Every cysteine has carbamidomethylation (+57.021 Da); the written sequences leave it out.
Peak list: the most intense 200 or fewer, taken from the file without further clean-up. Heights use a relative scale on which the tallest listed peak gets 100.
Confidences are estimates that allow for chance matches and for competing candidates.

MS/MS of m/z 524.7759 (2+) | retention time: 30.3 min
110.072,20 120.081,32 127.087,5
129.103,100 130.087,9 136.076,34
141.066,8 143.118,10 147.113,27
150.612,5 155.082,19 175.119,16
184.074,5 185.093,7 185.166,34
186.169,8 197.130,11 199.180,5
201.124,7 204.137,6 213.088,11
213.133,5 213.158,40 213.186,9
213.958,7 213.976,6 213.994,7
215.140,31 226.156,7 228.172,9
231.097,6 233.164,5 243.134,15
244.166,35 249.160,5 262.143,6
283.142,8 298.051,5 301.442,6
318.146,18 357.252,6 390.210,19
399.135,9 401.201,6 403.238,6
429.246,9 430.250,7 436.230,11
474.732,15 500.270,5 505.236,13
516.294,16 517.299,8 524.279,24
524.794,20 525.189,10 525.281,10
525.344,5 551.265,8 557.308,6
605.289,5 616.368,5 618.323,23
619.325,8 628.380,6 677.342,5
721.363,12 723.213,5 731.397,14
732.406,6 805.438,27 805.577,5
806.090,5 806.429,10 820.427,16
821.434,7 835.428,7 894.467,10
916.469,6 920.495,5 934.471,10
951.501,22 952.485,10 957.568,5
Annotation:
175.119,y(1)
390.210,y(4)
505.236,y(5)
618.323,y(6)
731.397,y(7)
894.467,y(8)
951.501,y(9)
155.082,b(2)
318.146,b(3)
934.471,y(9)-NH3
127.087,a(2)
136.076,immonium Y
619.325,y(6) iso1
732.406,y(7) iso1
Proposed sequence: PGYLLDGTGR (confidence 0.99)
PTMs: none
Formula: C46H73N13O15
Error: +2.2 ppm
Explained intensity: 20%
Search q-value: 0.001
Source protein: Fibrillin-1 (fbn1, A0AC58HW06)
Neutral mass: 1047.537 Da

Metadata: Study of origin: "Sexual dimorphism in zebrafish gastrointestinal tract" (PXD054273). Sample: Danio rerio. Experimental condition: material: gastrointestinal tract. The proteins had been digested by trypsin. Instrument and fragmentation method: Q Exactive HF, HCD.